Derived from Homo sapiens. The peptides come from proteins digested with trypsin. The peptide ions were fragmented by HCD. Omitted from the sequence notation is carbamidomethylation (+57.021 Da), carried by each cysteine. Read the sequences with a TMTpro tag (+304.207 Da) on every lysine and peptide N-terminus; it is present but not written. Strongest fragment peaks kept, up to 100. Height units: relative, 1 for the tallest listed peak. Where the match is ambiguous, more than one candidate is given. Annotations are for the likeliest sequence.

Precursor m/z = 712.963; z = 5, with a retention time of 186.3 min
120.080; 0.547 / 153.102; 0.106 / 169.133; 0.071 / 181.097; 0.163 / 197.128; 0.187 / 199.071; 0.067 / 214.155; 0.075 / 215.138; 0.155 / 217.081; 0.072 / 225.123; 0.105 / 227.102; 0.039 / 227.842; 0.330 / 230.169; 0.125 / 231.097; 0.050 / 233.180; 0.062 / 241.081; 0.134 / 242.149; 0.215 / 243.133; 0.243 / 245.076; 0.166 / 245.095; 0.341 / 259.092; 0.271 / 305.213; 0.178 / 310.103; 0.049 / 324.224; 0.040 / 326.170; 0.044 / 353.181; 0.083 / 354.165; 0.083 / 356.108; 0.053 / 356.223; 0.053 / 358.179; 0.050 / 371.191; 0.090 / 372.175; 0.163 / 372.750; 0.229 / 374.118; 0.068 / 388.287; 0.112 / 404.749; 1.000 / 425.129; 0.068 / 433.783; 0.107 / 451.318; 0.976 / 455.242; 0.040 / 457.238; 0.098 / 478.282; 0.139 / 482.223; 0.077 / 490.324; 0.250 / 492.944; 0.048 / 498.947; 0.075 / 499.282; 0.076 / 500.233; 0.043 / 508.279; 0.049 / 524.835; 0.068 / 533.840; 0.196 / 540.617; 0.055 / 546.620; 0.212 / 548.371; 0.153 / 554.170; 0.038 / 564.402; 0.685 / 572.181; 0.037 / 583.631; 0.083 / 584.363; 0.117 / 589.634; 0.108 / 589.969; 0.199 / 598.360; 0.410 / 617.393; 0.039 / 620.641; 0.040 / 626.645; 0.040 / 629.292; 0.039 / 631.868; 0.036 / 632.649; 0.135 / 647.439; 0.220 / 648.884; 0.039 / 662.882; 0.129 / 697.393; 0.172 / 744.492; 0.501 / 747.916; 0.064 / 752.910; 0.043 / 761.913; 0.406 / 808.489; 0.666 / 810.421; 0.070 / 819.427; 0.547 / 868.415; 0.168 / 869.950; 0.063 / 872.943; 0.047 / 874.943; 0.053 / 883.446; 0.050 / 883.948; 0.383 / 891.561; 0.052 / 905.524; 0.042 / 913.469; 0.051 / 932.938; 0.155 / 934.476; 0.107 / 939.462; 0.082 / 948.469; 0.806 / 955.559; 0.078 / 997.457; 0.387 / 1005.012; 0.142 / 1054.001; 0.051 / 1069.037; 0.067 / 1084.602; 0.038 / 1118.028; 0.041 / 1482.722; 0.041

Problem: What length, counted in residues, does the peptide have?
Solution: The peptide is 21 residues long.

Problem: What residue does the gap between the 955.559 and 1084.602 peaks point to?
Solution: Spacing 129.043 -> glutamate (E), residue mass 129.043.

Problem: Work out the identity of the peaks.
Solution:
- 120.080: immonium F
- 199.071: SE-H2O internal
- 214.155: LQ-CO internal
- 215.138: EL-CO internal
- 217.081: SE internal
- 225.123: EL-H2O internal
- 231.097: EE-CO internal
- 241.081: EE-H2O internal
- 242.149: LQ internal
- 243.133: EL internal
- 245.076: ED internal
- 245.095: PM(+15.99) internal
- 259.092: EE internal
- 305.213: intact tag
- 324.224: y3-CH4SO^2
- 353.181: ELQ-H2O internal
- 354.165: EEL-H2O internal
- 356.108: EDE-H2O internal
- 356.223: y3^2
- 358.179: PM(+15.99)L internal
- 371.191: ELQ internal
- 372.175: EEL internal
- 372.750: y4-CH4SO^2
- 374.118: EDE internal
- 404.749: y4^2
- 433.783: b2^2
- 451.318: y1
- 478.282: y5^2
- 490.324: b3^2
- 500.233: EELQ internal
- 524.835: b4-H2O^2
- 533.840: b4^2
- 564.402: y2
- 598.360: b5^2
- 647.439: y3-CH4SO
- 662.882: b6^2
- 697.393: b7-H3PO4^2
- 744.492: y4-CH4SO
- 761.913: b8-H3PO4^2
- 808.489: y4
- 819.427: b9-H3PO4^2
- 868.415: b9^2
- 883.948: b10-H3PO4^2
- 891.561: y5-CH4SO
- 932.938: b10^2
- 948.469: b11-H3PO4^2
- 955.559: y5
- 997.457: b11^2
- 1005.012: b12-H3PO4^2
- 1054.001: b12^2
- 1069.037: b13-H3PO4^2
- 1084.602: y6
- 1118.028: b13^2

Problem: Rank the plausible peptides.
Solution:
- KELSEES(+79.97)EDEELQLEEFPM(+15.99)LK | 99%

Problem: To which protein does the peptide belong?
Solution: DnaJ homolog subfamily C member 2 (DNAJC2, Q99543), residues 57 to 77.

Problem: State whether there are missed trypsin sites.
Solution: Cleavage was missed after K1, for a total of 1.

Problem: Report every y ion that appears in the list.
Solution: y1, y2, y3, y4, y5 and y6.